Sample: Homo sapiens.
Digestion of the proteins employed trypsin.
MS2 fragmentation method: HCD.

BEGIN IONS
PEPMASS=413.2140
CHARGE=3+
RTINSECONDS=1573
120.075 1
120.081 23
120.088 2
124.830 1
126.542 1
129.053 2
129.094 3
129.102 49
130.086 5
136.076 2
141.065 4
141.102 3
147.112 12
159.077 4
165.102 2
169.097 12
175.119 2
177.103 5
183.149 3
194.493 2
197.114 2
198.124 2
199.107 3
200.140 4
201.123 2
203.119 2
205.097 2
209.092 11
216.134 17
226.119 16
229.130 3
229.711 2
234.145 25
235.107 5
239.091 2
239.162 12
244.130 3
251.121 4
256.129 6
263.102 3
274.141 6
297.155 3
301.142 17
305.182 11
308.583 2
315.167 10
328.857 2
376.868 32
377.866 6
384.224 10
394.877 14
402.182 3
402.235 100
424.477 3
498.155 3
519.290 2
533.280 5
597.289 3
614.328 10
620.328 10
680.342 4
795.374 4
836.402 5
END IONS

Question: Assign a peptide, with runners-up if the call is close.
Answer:
1) DKAKDFMPASK, probability 0.99

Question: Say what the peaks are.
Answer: 120.081: Imm-F, 129.102: y1-H2O, 130.086: y1-NH3, 141.065: internal AS-H2O, 141.102: internal PA-CO, 147.112: y1, 159.077: internal AS, 169.097: internal PA, 200.140: internal KA, 216.134: a2, 226.119: b2-H2O, 234.145: y2, 235.107: internal DF-CO, 244.130: b2, 256.129: internal PAS, 263.102: internal DF, 297.155: b3-H2O, 305.182: y3, 315.167: b3, 384.224: y4-H2O, 402.235: y4, 533.280: y5, 680.342: y6, 795.374: y7, 836.402: b7

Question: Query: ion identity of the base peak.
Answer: m/z 402.235 = y4; the last 4 residues (PASK), charge 1+.